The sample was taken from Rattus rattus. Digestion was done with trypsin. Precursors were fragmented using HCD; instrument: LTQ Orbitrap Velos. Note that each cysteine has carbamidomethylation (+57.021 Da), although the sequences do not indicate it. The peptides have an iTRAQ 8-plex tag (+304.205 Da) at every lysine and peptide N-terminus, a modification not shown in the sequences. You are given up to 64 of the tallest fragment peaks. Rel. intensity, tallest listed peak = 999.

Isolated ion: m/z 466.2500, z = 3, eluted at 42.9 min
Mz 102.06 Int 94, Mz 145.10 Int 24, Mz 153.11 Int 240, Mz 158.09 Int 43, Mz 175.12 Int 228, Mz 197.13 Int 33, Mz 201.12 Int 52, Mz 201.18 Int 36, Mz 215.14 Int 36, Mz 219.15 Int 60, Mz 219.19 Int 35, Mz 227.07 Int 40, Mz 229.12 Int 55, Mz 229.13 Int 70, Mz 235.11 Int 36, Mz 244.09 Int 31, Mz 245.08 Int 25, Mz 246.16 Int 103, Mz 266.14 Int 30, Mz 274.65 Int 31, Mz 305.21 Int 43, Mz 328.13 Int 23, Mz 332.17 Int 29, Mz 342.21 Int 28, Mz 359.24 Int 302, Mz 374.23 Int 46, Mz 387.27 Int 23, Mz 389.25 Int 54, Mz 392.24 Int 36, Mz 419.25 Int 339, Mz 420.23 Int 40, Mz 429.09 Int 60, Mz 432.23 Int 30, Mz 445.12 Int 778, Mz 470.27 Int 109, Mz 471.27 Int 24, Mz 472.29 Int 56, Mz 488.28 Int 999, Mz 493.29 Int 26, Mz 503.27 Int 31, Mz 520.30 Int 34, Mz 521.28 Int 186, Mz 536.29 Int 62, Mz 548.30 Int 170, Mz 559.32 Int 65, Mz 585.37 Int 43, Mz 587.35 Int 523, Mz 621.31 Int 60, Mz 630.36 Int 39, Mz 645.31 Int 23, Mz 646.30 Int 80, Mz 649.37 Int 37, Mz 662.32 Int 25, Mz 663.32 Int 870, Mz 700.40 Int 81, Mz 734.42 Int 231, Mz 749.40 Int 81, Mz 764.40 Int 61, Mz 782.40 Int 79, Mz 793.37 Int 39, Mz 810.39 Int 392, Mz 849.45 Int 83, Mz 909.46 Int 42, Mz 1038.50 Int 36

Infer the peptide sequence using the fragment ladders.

Converting the precursor at m/z 466.2500 (3+) to neutral mass gives 1395.728 Da.

y ions in order from the C-terminus, measured from water plus a proton (19.018):
y1 175.12: +156.10 = R
y2 246.16: +71.04 = A
y3 359.24: +113.08 = L/I
y4 488.28: +129.04 = E
y5 587.35: +99.07 = V
y6 734.42: +147.07 = F
y7 849.45: +115.03 = D
From the last y ion to the intact peptide (MH+): 547.29 = perhaps D + Q, or E + N, after taking off the terminal +304.21 (order unknown)

b ladder as read from the N-terminus, with a proton (1.007) as the base:
b1 419.25: +418.24 = N with the terminal +304.21
b2 548.30: +129.05 = E
b3 663.32: +115.02 = D
b4 810.39: +147.07 = F
b5 909.46: +99.07 = V
b6 1038.50: +129.04 = E
Going from the last b ion to the whole peptide (MH+ minus water): 340.22 = residues not identified by this step

For the matched peptide, NEDFVEIAR, the calculated mass is 1395.730 Da. The mass differences alone cannot distinguish L from I.

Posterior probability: 99%
Assignments:
102.06 → imm. E
158.09 → y1-NH3
175.12 → y1
201.12 → int VE-CO
227.07 → int ED-H2O
229.12 → int VE
229.13 → y2-NH3
245.08 → int ED
246.16 → y2
305.21 → tag ion
342.21 → y3-NH3
359.24 → y3
419.25 → b1
470.27 → y4-H2O
471.27 → y4-H2O isotope
488.28 → y4
520.30 → a2
548.30 → b2
587.35 → y5
645.31 → b3-H2O
646.30 → b3-NH3
663.32 → b3
734.42 → y6
782.40 → a4
793.37 → b4-NH3
810.39 → b4
849.45 → y7
909.46 → b5
1038.50 → b6